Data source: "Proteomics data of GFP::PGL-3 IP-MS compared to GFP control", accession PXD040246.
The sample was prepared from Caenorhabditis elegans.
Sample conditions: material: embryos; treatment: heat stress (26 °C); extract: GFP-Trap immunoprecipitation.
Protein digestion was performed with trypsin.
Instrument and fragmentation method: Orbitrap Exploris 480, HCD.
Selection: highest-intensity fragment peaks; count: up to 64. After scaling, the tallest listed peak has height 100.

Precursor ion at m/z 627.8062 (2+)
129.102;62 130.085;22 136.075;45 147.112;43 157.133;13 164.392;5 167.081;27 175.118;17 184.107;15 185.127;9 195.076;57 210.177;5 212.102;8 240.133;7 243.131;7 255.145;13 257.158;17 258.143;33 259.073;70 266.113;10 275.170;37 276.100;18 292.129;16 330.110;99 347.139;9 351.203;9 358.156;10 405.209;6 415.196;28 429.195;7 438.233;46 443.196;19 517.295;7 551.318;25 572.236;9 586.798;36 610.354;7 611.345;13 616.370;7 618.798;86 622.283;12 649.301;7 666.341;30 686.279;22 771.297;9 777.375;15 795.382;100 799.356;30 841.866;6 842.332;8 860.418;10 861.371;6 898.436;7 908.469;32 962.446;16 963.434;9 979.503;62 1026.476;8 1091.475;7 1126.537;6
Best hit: QM[Oxidation]AIEDIYQK (0.99)
Mods: oxidation on M2
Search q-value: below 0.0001
From protein: DNA topoisomerase 2 top-2 (top-2, Q23670)
Position in protein: 60-69
Taxon: Caenorhabditis elegans
Order not shown by the fragments: none
Matched peaks: 129.102 (y1-H2O), 130.085 (y1-NH3), 136.075 (imm. Y), 147.112 (y1), 157.133 (int AI-CO), 185.127 (int AI), 212.102 (b2-CH4SO), 243.131 (int IE), 257.158 (y2-H2O), 258.143 (y2-NH3), 259.073 (b2-NH3), 275.170 (y2), 276.100 (b2), 292.129 (int YQ), 330.110 (b3-NH3), 347.139 (b3), 358.156 (int IED), 405.209 (int IYQ), 429.195 (int AIED), 438.233 (y3), 443.196 (b4-NH3), 551.318 (y4), 572.236 (b5-NH3), 618.798 (precursor-H2O 2+), 666.341 (y5), 686.279 (b6-H2O), 777.375 (y6-H2O), 795.382 (y6), 799.356 (b7-H2O), 908.469 (y7), 979.503 (y8), 1091.475 (b9-NH3), 1126.537 (y9)